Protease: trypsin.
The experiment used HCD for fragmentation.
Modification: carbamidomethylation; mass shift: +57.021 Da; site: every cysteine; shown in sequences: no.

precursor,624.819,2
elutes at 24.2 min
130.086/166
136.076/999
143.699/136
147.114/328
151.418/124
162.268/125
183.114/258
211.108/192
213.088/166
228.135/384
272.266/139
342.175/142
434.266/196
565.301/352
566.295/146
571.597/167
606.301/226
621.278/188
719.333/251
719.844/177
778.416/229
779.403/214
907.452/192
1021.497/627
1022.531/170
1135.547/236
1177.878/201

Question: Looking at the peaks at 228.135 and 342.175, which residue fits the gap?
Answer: Spacing 114.040 -> asparagine (N), residue mass 114.043.

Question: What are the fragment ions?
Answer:
  147.114 y1 +K
  434.266 y4 +SSL
  565.301 y5 +M
  778.416 y7 +NV
  907.452 y8 +E
  1021.497 y9 +N
  1135.547 y10 +N
  228.135 b2 +LN
  342.175 b3 +N
  130.086 y1-NH3
  211.108 b2-NH3

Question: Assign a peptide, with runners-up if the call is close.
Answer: LNNENVMSSLK
Probability: 99%

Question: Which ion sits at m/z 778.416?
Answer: The identity of the m/z 778.416 peak is y7: the last 7 residues (NVMSSLK), charge 1+.

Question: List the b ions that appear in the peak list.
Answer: b2 and b3.

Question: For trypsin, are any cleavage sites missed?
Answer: Count: 0.